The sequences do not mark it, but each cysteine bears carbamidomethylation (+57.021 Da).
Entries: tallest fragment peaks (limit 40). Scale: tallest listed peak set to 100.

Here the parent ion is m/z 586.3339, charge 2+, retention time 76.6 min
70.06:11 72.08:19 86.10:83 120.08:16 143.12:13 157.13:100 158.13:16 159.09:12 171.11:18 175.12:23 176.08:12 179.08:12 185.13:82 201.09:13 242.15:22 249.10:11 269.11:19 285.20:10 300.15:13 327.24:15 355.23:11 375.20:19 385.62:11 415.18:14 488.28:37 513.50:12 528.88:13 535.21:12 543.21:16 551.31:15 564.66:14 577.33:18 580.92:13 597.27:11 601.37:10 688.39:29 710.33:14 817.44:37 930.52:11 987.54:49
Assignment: ALGLESIIAER 90%
Modifications: none | Molecular formula: C51H90N14O17 | Theoretical neutral mass: 1170.6608 Da | Bonds covered: 8 of 10 | Protein match: GMP synthase [glutamine-hydrolyzing] subunit B (guaA, I3R7W0) | Neutral mass: 1170.653 Da
Peaks accounted for: immonium L/I at 86.10, LG-CO internal at 143.12, a2 at 157.13, LG internal at 171.11, y1 at 175.12, b2 at 185.13, AE internal at 201.09, b3 at 242.15, a4 at 327.24, b4 at 355.23, y3 at 375.20, y4 at 488.28, precursor-H2O²⁺ at 577.33, y5 at 601.37, y6 at 688.39, y7 at 817.44, y8 at 930.52, y9 at 987.54

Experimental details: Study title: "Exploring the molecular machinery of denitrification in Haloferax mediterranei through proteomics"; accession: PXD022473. Source organism: Haloferax mediterranei ATCC 33500. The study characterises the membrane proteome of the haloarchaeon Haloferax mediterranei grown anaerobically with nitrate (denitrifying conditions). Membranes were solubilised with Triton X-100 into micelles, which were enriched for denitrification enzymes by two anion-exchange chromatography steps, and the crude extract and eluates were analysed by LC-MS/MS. Sample details: strain: R-4 (ATCC 33500); material: membrane fraction (detergent micelles); genotype: wild type; treatment: anaerobic with 50 mM nitrate (denitrifying); time: 6 days anaerobic incubation; medium: 20% salt water with 0.5% yeast extract; extract: Triton X-100 solubilised membrane proteins; method: reversed-phase peptide LC, positive ESI QTOF, Auto MS/MS. Proteins were subjected to digestion with trypsin. Fragmentation = CID.